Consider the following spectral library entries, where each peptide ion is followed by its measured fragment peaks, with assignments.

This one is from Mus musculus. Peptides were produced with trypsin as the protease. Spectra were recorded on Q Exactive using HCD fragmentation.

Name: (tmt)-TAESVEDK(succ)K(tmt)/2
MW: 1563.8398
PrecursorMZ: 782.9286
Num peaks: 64
136.08 38
158.09 94
158.12 106
173.15 104
175.12 249
175.16 94
176.16 132
186.15 41
188.16 82
230.17 999 tag ion
287.19 99
303.22 155 a1
317.19 104
331.22 266 b1
374.26 76 a2
376.16 43
376.28 142 y1
402.26 198 b2
487.31 33
492.26 33
503.30 89 a3
504.37 345
529.27 97
531.30 310 b3
547.29 43
600.32 43 b4-H2O
604.39 536 y2
618.33 216 b4
619.40 43
643.22 35
659.86 37
664.87 40
665.37 75
668.87 177
689.40 47 a5
717.39 95 b5
719.41 82 y3
720.89 45
724.42 32
729.39 123
729.90 201
732.92 367
742.38 236
742.89 279
750.90 195
772.44 36
774.43 32
846.44 119 b6
848.46 85 y4
935.45 41
947.52 42 y5
961.47 410 b7
1034.56 86 y6
1163.61 62
1291.69 33
1301.67 35
1307.71 69
1309.73 58
1326.65 33
1328.63 40
1329.65 41
1335.68 47
1407.73 130
1409.73 159
Certainty: 0.90

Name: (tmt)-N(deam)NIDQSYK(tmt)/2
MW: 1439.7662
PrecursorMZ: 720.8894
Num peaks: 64
110.07 39
158.12 116
173.15 74
175.12 95
175.16 54
176.16 57
186.08 44
186.15 75
188.16 135
230.17 999 tag ion
247.20 71
248.18 57
273.21 165
326.15 34
345.20 581 b1
362.22 43
376.28 415 y1
402.22 44
418.13 100
423.22 126
431.25 172 a2
436.14 69
459.24 489 b2
469.30 79
487.31 55
497.29 87
515.30 72
529.16 51
539.34 253 y2
544.33 255 a3
572.32 162 b3
589.35 56
619.80 88
626.37 223 y3
628.81 100
664.85 277
665.42 37
687.35 808 b4
693.42 64
704.38 60
710.44 42
711.43 36
711.89 36 precursor-H2O²⁺
712.38 96 precursor-NH3²⁺
736.42 65 y4-H2O
737.41 160 y4-NH3
754.43 353 y4
814.41 34
815.41 161 b5
821.47 43
869.46 175 y5
874.44 46 a6
884.43 53 b6-H2O
902.44 124 b6
982.54 49 y6
1079.56 35 y7-NH3
1083.52 40
1096.58 91 y7
1211.61 41
1212.61 48
1266.63 71
1268.63 64
1282.65 63
1283.65 216
Certainty: 0.99

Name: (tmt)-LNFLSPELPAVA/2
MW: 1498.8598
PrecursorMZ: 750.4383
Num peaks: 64
120.08 651 immonium F
136.08 41
141.10 371
143.12 31
155.08 46
157.10 498
167.12 33
169.10 999
171.11 57 y2-H2O
185.09 31
189.12 147 y2
195.11 68
199.11 80
211.14 31
219.15 183
227.10 270
230.17 167 tag ion
240.17 58
247.14 121
249.12 24
261.16 39
268.17 219 PAV internal
270.18 43
276.17 24
277.12 78
304.17 991
314.13 34 SPE internal
315.21 243
315.26 23 a1
327.20 88
340.19 90 PEL internal
343.25 74 b1
351.20 26
357.21 133 y4
363.24 36
363.74 539
375.24 59
376.28 244
393.74 22
394.21 23
402.74 24
403.23 251
412.27 135
420.26 23
428.27 39
442.27 32
457.30 135 b2
475.34 57
506.79 28
532.37 141
576.37 109 a3
604.37 210 b3
629.42 529
689.45 43 a4
717.45 243 b4
726.47 277
776.49 36 a5
786.47 115 b5-H2O
804.48 310 b5
823.52 210
934.56 32
1002.58 34 a7
1030.58 183 b7
1143.66 35 b8
Certainty: 0.99